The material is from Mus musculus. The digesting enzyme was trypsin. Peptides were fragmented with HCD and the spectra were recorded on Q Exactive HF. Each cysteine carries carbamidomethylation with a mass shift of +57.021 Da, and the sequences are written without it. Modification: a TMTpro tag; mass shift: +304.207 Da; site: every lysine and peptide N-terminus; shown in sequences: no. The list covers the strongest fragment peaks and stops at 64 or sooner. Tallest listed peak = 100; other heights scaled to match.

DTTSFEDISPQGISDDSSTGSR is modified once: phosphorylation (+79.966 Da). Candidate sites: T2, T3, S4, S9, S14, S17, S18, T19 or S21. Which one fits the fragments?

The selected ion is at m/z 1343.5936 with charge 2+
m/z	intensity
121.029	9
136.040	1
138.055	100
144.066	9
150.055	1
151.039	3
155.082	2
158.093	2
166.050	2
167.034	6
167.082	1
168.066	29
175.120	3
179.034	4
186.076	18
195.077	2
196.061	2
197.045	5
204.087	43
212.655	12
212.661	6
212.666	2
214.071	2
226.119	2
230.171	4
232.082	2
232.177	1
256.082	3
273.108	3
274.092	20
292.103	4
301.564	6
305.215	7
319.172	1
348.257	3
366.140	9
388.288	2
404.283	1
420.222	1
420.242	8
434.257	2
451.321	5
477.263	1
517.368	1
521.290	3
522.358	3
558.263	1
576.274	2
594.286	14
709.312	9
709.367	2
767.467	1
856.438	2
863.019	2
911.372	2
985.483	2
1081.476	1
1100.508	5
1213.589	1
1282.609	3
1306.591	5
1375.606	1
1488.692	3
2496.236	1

With the modification at S9, the peptide reads DTTSFEDIS[Phospho]PQGISDDSSTGSR. It is S9, and not S4, that fits b5 at 856.438, b6 at 985.483 and b7 at 1100.508. It is S9, and not S14, that fits y9 at 911.372, y11 at 1081.476 and y13 at 1306.591. The modification must be on S9, not on T3, to fit b5 at 856.438, b6 at 985.483 and b7 at 1100.508.

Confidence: 99%
Ion assignments: 158.093: y1-NH3, 175.120: y1, 305.215: cleaved tag, 319.172: y3, 420.222: y4, 420.242: b1, 521.290: b2, 576.274: y6-H2O, 594.286: y6, 709.312: y7, 709.367: b4, 856.438: b5, 911.372: y9, 985.483: b6, 1081.476: y11, 1100.508: b7, 1213.589: b8, 1282.609: b9-H3PO4, 1306.591: y13, 1375.606: y14-H3PO4, 1488.692: y15-H3PO4